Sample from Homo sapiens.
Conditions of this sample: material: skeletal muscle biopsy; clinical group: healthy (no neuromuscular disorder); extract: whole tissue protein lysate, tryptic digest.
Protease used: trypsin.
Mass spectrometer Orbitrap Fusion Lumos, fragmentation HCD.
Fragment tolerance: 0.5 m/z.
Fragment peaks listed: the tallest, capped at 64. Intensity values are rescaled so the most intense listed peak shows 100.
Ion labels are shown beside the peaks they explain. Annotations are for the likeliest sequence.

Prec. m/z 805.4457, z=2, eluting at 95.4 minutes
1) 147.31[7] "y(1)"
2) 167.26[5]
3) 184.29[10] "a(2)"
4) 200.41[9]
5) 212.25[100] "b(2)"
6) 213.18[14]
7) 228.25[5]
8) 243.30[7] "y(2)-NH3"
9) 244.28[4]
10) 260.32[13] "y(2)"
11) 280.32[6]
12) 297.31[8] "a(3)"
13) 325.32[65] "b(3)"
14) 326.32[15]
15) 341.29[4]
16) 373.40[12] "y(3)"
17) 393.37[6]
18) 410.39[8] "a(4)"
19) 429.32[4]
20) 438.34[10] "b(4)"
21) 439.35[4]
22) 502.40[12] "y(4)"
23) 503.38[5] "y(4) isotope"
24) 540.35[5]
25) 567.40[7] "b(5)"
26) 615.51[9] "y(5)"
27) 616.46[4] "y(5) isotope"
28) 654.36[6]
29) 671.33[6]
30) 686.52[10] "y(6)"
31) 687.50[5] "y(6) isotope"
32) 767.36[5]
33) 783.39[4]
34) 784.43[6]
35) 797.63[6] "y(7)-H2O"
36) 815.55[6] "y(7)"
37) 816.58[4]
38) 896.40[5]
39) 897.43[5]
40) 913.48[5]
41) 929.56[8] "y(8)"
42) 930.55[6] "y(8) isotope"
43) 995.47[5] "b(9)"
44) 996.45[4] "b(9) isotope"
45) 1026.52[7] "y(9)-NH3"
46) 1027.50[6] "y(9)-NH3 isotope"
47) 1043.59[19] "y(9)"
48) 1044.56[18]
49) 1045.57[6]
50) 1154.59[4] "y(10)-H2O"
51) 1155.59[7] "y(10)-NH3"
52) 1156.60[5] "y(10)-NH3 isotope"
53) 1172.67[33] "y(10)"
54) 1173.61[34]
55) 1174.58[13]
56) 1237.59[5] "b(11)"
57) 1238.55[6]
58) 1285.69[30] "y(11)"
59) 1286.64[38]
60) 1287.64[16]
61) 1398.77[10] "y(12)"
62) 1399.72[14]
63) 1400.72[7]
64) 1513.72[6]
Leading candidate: PNILENNEALELLK
Match confidence: almost certain, 99%
Mods: none
Formula: C71H120N18O24
Theoretical neutral mass: 1608.8723 Da
Error: +2.8 ppm
Matched intensity: 61%
Bonds covered: 12 of 13
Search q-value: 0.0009
Organism: Homo sapiens
Specificity: one end was not made by the enzyme
Order taken from the database: P1-N2